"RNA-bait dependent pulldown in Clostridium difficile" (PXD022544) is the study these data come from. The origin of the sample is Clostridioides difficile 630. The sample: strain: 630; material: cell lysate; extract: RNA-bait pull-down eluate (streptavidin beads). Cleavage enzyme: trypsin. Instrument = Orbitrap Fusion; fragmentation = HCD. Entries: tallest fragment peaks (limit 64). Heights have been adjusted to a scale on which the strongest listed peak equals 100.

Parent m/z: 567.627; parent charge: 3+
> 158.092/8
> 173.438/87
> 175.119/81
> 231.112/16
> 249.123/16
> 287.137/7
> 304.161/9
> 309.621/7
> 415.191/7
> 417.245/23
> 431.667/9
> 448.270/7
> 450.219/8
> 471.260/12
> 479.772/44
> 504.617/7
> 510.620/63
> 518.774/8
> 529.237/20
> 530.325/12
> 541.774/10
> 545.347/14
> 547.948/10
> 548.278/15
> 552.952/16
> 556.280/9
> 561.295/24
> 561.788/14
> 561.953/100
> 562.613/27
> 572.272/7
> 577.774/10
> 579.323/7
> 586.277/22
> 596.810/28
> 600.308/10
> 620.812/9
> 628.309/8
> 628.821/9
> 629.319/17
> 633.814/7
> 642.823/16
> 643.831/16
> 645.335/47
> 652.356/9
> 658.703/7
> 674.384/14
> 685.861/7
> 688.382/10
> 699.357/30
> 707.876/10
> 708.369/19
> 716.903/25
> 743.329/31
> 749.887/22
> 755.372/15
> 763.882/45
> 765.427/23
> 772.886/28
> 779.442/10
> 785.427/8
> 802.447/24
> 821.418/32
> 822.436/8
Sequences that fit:
  REENVDRGNTILER (0.99)
Modifications: none | Formula: C68H117N25O26 | Explained intensity: 47% | From protein: GTP diphosphokinase (relA, Q183H8) | Protein's organism: Clostridioides difficile | Order not fixed by the main ion series: G8-T10
Fragment annotation: 561.953 prec-NH3 3+ | 175.119 y_1 | 763.882 b_13 2+ | 479.772 y_8 2+ | 743.329 b_6 | 699.357 b_12 2+ | 772.886 y_13 2+ | 802.447 y_7 | 417.245 y_3 | 586.277 b_10 2+ | 529.237 b_4 | 708.369 y_12 2+ | 642.823 b_11 2+ | 755.372 b_13-NH3 2+ | 530.325 y_4 | 471.260 y_8-NH3 2+ | 577.774 b_10-NH3 2+ | 600.308 a_5 | 304.161 y_2 | 785.427 y_7-NH3 | 450.219 b_7 2+ | 628.309 b_5 | 158.092 y_1-NH3 | 287.137 y_2-NH3 | 633.814 b_11-H2O 2+ | 415.191 b_3